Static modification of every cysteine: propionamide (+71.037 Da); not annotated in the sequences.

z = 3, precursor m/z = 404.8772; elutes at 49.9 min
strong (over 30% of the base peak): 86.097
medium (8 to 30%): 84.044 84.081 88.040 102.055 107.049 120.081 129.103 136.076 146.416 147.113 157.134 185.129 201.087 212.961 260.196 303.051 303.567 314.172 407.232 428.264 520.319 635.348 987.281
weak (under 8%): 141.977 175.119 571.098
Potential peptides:
1. LAEYTDLM[Oxidation]LK	99%
Monoisotopic mass: 1211.6108 Da; Precursor error: -0.8 ppm; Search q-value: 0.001; Protein: Calbindin (CALB1, P04467); Residues: 143-152; Measured neutral mass: 1211.610 Da; Residues whose order the peaks leave open: L1-A2, Y4-T5
Fragment ions: 147.113 = y1 | 260.196 = y2 | 407.232 = y3 | 520.319 = y4 | 635.348 = y5 | 185.129 = b2 | 314.172 = b3 | 129.103 = y1-H2O | 157.134 = a2 | 201.087 = internal-AE | 84.044 = immonium E-H2O | 84.081 = immonium K-NH3 | 86.097 = immonium L/I | 88.040 = immonium D | 102.055 = immonium E | 136.076 = immonium Y

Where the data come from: The sample was obtained from Bos taurus. Sample details: strain: German Holstein; material: kidney cortex and medulla; medium: total mixed ration, 15% crude protein. The proteins were cleaved with trypsin. The instrument in this experiment was Q Exactive HF.